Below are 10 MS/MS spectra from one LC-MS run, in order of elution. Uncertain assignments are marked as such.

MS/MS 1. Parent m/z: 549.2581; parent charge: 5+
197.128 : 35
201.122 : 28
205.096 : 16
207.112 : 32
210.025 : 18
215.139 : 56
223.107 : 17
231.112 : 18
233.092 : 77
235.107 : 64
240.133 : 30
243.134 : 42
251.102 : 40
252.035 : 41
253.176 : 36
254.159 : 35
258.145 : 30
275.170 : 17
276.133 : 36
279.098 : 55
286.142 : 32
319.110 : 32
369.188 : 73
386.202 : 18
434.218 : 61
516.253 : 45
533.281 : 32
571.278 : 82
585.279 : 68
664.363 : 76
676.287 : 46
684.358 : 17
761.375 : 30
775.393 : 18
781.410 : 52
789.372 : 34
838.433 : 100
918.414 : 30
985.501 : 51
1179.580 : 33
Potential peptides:
1) YDFTTGEELESYKGHFGPIHC[+57.0215]VR 0.90
Assigned peaks: a2 at 251.102, b2 at 279.098, y4++ at 286.142, y3 at 434.218, y4 at 571.278, y5 at 684.358, y6 at 781.410, y7 at 838.433, y8 at 985.501, y10 at 1179.580

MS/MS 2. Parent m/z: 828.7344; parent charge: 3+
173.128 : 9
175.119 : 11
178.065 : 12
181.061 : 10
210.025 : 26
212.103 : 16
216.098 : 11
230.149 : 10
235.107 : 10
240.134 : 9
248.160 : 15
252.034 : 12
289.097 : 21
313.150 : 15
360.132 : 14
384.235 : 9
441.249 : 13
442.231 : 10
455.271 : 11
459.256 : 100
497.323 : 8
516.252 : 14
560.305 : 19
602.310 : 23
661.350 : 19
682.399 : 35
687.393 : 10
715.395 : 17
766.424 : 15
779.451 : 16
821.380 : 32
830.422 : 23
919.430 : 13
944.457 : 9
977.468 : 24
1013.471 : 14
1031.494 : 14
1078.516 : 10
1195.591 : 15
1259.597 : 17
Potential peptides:
1) RINAM[+15.9949]LDNSLDFTGVC[+57.0215]TTPNTK 0.99
Assigned peaks: PN internal at 212.103, NT internal at 216.098, y2-H2O at 230.149, y2 at 248.160, TPN internal at 313.150, b3 at 384.235, y4-H2O at 441.249, y4-NH3 at 442.231, b4 at 455.271, y4 at 459.256, b9++ at 516.252, y5 at 560.305, b5 at 602.310, y6 at 661.350, a6 at 687.393, b6 at 715.395, b7-CH4SO at 766.424, y7 at 821.380, b7 at 830.422, b8 at 944.457, y9 at 977.468, b18++ at 1013.471, b9 at 1031.494, y10 at 1078.516, b11 at 1259.597

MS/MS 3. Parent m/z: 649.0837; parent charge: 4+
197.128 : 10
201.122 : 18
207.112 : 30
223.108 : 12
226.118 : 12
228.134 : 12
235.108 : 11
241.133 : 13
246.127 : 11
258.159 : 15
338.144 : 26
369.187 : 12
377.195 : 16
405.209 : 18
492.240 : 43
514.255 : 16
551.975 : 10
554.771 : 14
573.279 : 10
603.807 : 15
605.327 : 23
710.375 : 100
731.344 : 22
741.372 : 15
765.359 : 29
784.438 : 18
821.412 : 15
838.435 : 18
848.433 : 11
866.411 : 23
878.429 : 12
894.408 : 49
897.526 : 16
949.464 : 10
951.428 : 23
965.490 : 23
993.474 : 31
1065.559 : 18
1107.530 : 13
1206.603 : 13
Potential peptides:
1) FSYGTC[+57.0215]VRPVVVYGGIQPVHAMR 0.90
Assigned peaks: a2 at 207.112, GGI internal at 228.134, b2 at 235.108, y3 at 377.195, y4 at 514.255, y6 at 710.375, y7-NH3 at 821.412, y7 at 838.435, y10 at 1065.559

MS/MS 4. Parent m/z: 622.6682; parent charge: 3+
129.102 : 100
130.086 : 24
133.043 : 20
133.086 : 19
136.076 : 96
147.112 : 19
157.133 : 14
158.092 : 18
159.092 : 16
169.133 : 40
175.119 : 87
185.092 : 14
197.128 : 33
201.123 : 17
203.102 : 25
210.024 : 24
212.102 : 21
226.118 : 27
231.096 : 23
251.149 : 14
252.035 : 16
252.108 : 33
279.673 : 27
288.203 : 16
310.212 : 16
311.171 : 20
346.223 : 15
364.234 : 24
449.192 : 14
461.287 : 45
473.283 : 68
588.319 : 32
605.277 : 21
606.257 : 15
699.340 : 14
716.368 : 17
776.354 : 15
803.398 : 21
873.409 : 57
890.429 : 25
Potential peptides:
1) HLLPPPPQLPSSYYTR 0.90
Assigned peaks: Y immonium at 136.076, y1-NH3 at 158.092, y1 at 175.119, b2 at 251.149, b5++ at 279.673, b3-H2O at 346.223, b3 at 364.234, b4 at 461.287, y6 at 776.354, y7 at 873.409

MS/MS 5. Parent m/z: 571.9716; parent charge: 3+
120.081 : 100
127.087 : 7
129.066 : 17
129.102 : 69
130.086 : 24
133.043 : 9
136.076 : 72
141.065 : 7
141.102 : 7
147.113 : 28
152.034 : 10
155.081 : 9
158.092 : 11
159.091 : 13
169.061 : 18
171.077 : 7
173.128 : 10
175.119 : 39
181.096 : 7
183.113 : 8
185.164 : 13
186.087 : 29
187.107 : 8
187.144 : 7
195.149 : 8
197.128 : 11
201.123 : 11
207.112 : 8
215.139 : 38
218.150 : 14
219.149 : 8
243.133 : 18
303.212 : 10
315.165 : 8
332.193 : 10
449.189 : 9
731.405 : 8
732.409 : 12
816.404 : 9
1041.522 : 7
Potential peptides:
1) LEEIERIEAEAVNAK 0.90
Assigned peaks: y1-H2O at 129.102, y1-NH3 at 130.086, y1 at 147.113, y2-NH3 at 201.123, a2 at 215.139, y2 at 218.150, b2 at 243.133, y3-NH3 at 315.165, y3 at 332.193

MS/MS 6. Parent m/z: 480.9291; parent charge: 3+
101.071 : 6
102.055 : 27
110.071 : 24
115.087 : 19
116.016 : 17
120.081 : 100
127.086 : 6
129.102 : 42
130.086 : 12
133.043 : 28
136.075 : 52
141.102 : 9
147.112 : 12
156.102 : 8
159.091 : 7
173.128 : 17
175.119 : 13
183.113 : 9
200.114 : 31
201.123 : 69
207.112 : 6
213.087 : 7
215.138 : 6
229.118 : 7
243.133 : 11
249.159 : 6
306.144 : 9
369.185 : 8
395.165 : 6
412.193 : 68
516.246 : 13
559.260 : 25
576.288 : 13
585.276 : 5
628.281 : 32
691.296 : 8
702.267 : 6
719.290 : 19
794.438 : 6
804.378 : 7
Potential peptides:
1) DIAAYIKKEFDK 0.90
Assigned peaks: E immonium at 102.055, F immonium at 120.081, y1-H2O at 129.102, y1-NH3 at 130.086, Y immonium at 136.075, y1 at 147.112, a2 at 201.123, b2 at 229.118, AAY internal at 306.144, b5-H2O at 516.246, y6 at 794.438

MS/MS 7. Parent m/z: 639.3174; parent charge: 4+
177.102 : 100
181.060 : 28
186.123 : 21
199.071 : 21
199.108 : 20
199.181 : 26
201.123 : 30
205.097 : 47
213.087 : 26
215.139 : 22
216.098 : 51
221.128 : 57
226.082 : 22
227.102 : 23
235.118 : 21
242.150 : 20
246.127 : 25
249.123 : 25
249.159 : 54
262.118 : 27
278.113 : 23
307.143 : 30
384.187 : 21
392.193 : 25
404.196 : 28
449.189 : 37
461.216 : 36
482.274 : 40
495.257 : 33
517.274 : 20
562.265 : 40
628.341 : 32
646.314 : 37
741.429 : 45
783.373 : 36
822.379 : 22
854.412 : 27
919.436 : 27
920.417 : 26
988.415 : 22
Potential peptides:
1) SQTPGPELEREVYTLAHEENVR 0.60
2) another sequence or form 0.40
Assigned peaks: b2-NH3 at 199.071, b2 at 216.098, y6++ at 392.193, y4 at 517.274, y5 at 646.314, y6 at 783.373, y7 at 854.412

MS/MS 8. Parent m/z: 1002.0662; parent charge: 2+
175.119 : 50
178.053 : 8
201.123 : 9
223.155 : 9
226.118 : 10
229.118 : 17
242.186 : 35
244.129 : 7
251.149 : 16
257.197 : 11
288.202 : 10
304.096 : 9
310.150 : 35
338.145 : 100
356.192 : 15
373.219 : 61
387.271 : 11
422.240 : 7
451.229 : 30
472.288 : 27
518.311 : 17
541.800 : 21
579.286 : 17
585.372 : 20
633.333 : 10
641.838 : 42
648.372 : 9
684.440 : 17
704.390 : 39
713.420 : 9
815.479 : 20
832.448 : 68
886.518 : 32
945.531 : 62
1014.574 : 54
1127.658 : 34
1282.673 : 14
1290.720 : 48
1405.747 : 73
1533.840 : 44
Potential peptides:
1) LDLKKDYIQAMVIVPTR 0.99
Assigned peaks: y1 at 175.119, a2 at 201.123, b2 at 229.118, LK internal at 242.186, KD internal at 244.129, KK internal at 257.197, y3-NH3 at 356.192, y3 at 373.219, y4 at 472.288, y5 at 585.372, y6 at 684.440, b6 at 713.420, y7 at 815.479, y8 at 886.518, y16++ at 945.531, y9 at 1014.574, y10 at 1127.658, y11 at 1290.720, y12 at 1405.747, y13 at 1533.840

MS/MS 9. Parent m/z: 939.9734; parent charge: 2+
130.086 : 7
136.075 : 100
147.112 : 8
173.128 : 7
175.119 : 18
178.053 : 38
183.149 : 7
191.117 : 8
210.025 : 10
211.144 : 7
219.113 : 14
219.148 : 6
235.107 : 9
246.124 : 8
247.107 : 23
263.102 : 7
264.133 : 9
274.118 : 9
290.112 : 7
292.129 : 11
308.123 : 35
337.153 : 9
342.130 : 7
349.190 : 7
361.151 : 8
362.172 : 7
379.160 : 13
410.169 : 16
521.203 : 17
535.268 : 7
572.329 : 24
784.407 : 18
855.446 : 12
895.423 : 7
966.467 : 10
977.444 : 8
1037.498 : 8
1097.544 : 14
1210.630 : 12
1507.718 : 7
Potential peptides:
1) QYYTLLNQAPDFLHR 0.99
Assigned peaks: Y immonium at 136.075, y1 at 175.119, DF-CO internal at 235.107, DF internal at 263.102, a2 at 264.133, b2-H2O at 274.118, b2 at 292.129, y4 at 572.329, y6 at 784.407, y7 at 855.446, y9 at 1097.544, y10 at 1210.630
Likely interfering peptide: SGYAFVDC[+57.0215]PDETWAMK, charge 2, m/z 938.90; its peaks: y1 at 147.112, b3 at 308.123, y3 at 349.190, b4 at 379.160, y4 at 535.268, y8 at 977.444

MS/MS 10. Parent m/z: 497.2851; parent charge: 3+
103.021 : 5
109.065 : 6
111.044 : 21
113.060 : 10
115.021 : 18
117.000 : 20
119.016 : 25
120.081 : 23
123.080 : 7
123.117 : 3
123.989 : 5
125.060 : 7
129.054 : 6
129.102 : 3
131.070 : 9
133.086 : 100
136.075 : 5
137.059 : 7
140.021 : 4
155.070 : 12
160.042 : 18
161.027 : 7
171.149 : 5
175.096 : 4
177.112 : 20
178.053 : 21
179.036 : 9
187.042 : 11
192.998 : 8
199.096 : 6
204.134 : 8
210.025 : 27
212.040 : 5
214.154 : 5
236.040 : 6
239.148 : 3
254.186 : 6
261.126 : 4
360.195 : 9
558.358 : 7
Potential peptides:
1) M[+15.9949]LVPTQFVGAIIGK 0.90
Assigned peaks: F immonium at 120.081, y1-H2O at 129.102, y2 at 204.134, b2 at 261.126, b3 at 360.195, y6 at 558.358

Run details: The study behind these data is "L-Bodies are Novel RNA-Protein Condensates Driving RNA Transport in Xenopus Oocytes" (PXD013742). Source organism: Xenopus laevis. Experimental condition: material: oocyte lysate, cross-linked, size-exclusion void-volume fractions; time: stage II oocyte. The proteins underwent trypsin digestion. Instrument | Q Exactive.